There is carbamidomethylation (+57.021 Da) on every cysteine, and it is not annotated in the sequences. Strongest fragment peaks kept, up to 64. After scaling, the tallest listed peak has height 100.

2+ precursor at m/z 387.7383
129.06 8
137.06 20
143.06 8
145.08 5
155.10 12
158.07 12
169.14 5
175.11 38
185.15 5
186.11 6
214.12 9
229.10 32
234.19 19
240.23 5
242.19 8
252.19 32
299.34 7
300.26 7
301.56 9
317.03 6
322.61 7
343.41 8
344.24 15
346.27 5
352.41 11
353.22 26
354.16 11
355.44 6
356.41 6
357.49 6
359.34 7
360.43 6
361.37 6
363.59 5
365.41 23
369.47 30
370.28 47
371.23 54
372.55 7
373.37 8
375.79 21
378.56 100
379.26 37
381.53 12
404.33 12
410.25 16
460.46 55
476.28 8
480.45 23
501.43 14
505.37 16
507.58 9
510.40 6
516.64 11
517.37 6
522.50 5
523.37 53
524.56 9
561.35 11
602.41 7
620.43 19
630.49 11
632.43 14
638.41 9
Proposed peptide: SGEK(+8)IPK(+8) 99%
Modifications: a heavy SILAC label on K4 and a heavy SILAC label on K7
Molecular formula: C21[13C]12H59N5[15N]4O11
Calculated monoisotopic mass: 773.4618 Da
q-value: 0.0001
Protein match: Uncharacterized protein SAV0968 (SAV0968, Q99VC2)
Residues: 156-162
Organism: Staphylococcus aureus
Precursor neutral mass: 773.462 Da
Labelled peaks: [(155.10, "y1"), (252.19, "y2"), (365.41, "y3"), (501.43, "y4"), (630.49, "y5"), (344.24, "y6²⁺"), (145.08, "b2"), (410.25, "b4"), (523.37, "b5"), (620.43, "b6"), (234.19, "y2-H2O"), (505.37, "b5-H2O"), (602.41, "b6-H2O"), (378.56, "precursor-H2O²⁺"), (524.56, "b5 13C")]

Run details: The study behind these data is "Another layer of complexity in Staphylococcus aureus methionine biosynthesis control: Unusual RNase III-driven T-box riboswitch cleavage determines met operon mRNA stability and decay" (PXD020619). Sample: Staphylococcus aureus subsp. aureus str. Newman. Digestion was done with trypsin. Fragmentation | CID. Fragment masses are of low resolution, good to about 0.5 m/z.